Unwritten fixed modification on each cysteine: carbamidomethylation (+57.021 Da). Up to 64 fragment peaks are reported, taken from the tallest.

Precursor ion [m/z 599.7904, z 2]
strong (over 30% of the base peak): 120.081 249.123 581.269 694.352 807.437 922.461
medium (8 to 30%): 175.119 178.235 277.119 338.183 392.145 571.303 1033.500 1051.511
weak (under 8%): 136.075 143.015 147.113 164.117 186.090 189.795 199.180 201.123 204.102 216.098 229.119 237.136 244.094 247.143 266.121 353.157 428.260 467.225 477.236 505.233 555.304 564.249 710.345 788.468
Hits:
1. FEDLINEYR (0.99)
Mods: none | Calculated monoisotopic mass: 1197.5666 Da | Intensity explained: 89% | Bond coverage: 8 of 8 | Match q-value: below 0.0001 | Protein: 5-demethoxyubiquinone hydroxylase, mitochondrial (LOC113502156, A0A7E5WG20) | Location: 79-87
Ions assigned: {"120.08": "immonium F", "136.08": "immonium Y", "175.12": "y1", "201.12": "internal DL-CO", "216.10": "internal NE-CO", "229.12": "internal DL", "244.09": "internal NE", "249.12": "a2", "277.12": "b2", "338.18": "y2", "392.15": "b3", "467.23": "y3", "477.24": "a4", "505.23": "b4", "581.27": "y4", "694.35": "y5", "807.44": "y6", "922.46": "y7", "1033.50": "y8-H2O", "1051.51": "y8"}

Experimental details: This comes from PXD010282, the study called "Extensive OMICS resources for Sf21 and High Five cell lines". Species in the dataset: Spodoptera frugiperda and Trichoplusia ni. Experimental condition: strain: High Five; material: cells; extract: tryptic peptides, high pH reversed-phase prefractionated; method: MaxQuant Andromeda peak list, HCD FTMS. Protease used: trypsin. Where isotope peaks gave a fragment's charge, it was converted to its singly charged m/z.